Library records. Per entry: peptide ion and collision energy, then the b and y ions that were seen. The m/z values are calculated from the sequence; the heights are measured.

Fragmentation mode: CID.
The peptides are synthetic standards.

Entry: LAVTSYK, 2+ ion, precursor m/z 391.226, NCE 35
597.32 / 10000 "y5"; 185.13 / 3401 "b2"; 498.26 / 2000 "y4"
668.36 / 1400 "y6"; 284.20 / 600 "b3"; 299.17 / 400 "y5 2+"
397.21 / 300 "y3"

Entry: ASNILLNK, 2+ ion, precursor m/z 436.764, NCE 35
487.32 / 10000 "y4"; 714.45 / 5913 "y6"; 374.24 / 5635 "y3"
386.20 / 4648 "b4"; 357.73 / 3381 "y6 2+"; 261.16 / 3098 "y2"
499.29 / 3098 "b5"; 600.41 / 2957 "y5"; 612.37 / 2253 "b6"
159.08 / 1691 "b2"; 726.41 / 1691 "b7"; 273.12 / 1409 "b3"
147.11 / 1267 "y1"; 401.25 / 1267 "y7 2+"; 244.17 / 704 "y4 2+"
801.48 / 704 "y7"

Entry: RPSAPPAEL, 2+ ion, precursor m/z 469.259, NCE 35
403.71 / 10000 "b8 2+"; 806.42 / 2300 "b8"; 677.37 / 2000 "b7"
412.23 / 1700 "b4"; 526.29 / 1300 "y5"; 339.19 / 800 "b7 2+"
509.28 / 400 "b5"; 254.16 / 300 "b2"; 261.14 / 300 "y2"
303.67 / 300 "b6 2+"; 255.15 / 200 "b5 2+"; 429.23 / 200 "y4"

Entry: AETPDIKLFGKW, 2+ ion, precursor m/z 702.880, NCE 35
602.84 / 10000 "y10 2+"; 552.32 / 6602 "y9 2+"; 1103.62 / 3601 "y9"
600.83 / 1801 "b11 2+"; 891.55 / 1801 "y7"; 650.37 / 1200 "y5"
778.46 / 1200 "y6"; 302.13 / 1100 "b3"; 1015.55 / 1100 "b9"
1200.66 / 1100 "b11"; 537.28 / 1000 "y4"; 868.48 / 1000 "b8"
390.21 / 800 "y3"; 667.36 / 800 "y11 2+"; 627.30 / 700 "b6"
1204.67 / 700 "y10"; 333.19 / 500 "y2"; 446.28 / 500 "y7 2+"
514.21 / 500 "b5"; 1006.57 / 500 "y8"; 1072.57 / 500 "b10"
503.79 / 400 "y8 2+"; 205.10 / 300 "y1"; 201.09 / 200 "b2"
755.39 / 200 "b7"; 399.19 / 100 "b4"; 434.74 / 100 "b8 2+"
508.28 / 100 "b9 2+"